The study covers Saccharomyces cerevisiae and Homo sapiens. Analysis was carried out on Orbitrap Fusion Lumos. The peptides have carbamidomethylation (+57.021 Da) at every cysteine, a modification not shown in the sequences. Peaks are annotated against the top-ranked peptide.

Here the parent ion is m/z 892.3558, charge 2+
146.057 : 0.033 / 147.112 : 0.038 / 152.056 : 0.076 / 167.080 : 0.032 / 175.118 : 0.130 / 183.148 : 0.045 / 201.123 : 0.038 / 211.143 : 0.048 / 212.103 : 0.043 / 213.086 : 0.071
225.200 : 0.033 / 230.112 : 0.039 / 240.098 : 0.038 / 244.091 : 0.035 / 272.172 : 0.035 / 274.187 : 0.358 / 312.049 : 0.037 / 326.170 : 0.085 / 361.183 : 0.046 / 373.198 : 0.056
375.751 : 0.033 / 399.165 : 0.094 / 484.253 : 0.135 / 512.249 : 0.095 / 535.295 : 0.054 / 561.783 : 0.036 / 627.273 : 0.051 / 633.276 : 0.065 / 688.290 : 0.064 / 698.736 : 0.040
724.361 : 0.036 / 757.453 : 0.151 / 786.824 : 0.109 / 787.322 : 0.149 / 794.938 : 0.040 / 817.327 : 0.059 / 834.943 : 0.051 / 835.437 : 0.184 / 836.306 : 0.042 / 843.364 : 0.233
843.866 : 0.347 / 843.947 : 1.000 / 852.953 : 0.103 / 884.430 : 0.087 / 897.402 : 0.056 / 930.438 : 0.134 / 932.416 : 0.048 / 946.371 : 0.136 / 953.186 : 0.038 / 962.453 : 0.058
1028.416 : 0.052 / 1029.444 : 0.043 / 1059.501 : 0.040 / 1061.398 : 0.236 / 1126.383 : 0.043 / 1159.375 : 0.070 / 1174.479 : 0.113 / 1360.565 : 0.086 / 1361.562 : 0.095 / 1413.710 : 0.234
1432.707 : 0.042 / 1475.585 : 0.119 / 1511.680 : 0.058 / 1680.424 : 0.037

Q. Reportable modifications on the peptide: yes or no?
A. Yes. Present: phosphorylation on S10.

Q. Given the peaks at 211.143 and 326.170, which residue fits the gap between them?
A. For a gap of 115.027, the match is aspartate (D), with residue mass 115.027.

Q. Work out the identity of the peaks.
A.
175.118: y_1 +R
361.183: y_3 +GE
1159.375: y_9
211.143: b_2 +LP
326.170: b_3 +D
512.249: b_4 +W
688.290: y_6-H3PO4
817.327: y_7-H3PO4
946.371: y_8-H3PO4
1061.398: y_9-H3PO4
1174.479: y_10-H3PO4
1360.565: y_11-H3PO4
1475.585: y_12-H3PO4
786.824: y_13-H3PO4++
183.148: a_2
484.253: a_4
843.364: p-H3PO4++
399.165: int PDW
627.273: int PDWLD
787.322: y_13-H3PO4++ iso1
843.866: p-H3PO4++ iso1
1361.562: y_11-H3PO4 iso1

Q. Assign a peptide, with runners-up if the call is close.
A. LPDWLDEEES[Phospho]EGER
P(correct): 0.99
Next best: -

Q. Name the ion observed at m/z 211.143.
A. The peak at m/z 211.143 is assigned to b_2, which represents the first 2 residues (LP), charge 1+.

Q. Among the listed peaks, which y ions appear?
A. y1, y3 and y9.

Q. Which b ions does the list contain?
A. b2, b3 and b4.

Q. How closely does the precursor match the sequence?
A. Calculated m/z: 892.3566; error: -0.8 ppm.